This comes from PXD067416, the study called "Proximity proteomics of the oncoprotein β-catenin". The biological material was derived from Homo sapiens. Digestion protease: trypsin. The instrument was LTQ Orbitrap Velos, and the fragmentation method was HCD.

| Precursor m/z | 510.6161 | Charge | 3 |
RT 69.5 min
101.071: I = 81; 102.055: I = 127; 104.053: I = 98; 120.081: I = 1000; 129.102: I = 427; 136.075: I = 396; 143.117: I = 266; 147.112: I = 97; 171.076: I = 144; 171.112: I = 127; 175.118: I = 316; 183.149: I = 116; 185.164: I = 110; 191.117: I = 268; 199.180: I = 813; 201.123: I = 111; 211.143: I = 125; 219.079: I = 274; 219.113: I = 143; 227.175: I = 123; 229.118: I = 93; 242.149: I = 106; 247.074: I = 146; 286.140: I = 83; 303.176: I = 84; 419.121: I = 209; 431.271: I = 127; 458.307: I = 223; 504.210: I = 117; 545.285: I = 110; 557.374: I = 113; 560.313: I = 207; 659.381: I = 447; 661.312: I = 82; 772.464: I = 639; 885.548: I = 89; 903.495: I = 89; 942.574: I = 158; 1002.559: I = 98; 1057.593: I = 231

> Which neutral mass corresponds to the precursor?
Taking the proton mass 1.00728 off the m/z and then multiplying by 3 gives 1528.826 Da.

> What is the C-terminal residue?
The residue is arginine (R).

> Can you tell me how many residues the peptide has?
Its length is 13 residues.

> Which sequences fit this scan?
LLDMDGIIVEKQR
Match confidence: 99%

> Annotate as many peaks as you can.
imm(Q): 101.071
imm(E): 102.055
imm(M): 104.053
y1+: 175.118
a2+: 199.180
b2+: 227.175
internal-DGI: 286.140
y2+: 303.176
internal-DMDG: 419.121
y3+: 431.271
y4+: 560.313
y5+: 659.381
y6+: 772.464
y7+: 885.548
y8+: 942.574
y9+: 1057.593

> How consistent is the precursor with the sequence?
The theoretical m/z is 510.6167, which gives an error of -1.2 ppm.